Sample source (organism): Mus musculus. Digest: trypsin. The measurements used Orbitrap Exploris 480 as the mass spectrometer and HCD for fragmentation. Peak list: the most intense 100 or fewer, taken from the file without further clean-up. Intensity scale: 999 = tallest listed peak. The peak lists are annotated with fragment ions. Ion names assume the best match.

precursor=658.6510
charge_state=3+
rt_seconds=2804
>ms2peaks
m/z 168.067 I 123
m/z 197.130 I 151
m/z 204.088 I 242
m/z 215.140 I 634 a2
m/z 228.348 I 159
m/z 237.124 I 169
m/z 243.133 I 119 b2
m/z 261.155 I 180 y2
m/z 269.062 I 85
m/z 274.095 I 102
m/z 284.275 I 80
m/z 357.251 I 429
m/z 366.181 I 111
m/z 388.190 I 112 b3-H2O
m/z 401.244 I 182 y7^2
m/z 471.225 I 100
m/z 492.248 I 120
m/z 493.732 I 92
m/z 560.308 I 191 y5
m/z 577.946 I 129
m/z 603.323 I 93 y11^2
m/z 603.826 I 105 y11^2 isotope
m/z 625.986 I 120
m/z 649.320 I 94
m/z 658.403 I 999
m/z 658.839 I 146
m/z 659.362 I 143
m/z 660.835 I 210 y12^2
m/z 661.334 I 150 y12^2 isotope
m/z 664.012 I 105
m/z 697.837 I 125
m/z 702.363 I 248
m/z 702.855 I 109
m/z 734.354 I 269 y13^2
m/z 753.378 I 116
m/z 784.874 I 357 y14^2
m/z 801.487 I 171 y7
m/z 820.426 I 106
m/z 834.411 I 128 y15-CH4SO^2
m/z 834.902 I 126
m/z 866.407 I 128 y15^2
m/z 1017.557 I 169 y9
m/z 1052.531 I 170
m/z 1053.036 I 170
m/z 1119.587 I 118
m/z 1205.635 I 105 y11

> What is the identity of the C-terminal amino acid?
That is lysine (K).

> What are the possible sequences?
EIYTM[Oxidation]DSTTDIKADINK
P(correct): 99%
Other candidates: none

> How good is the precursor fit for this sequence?
The deviation from the calculated m/z of 658.6506 is +0.6 ppm.

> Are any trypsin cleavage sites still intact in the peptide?
Count: 1. Location: after K12.

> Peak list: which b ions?
b2.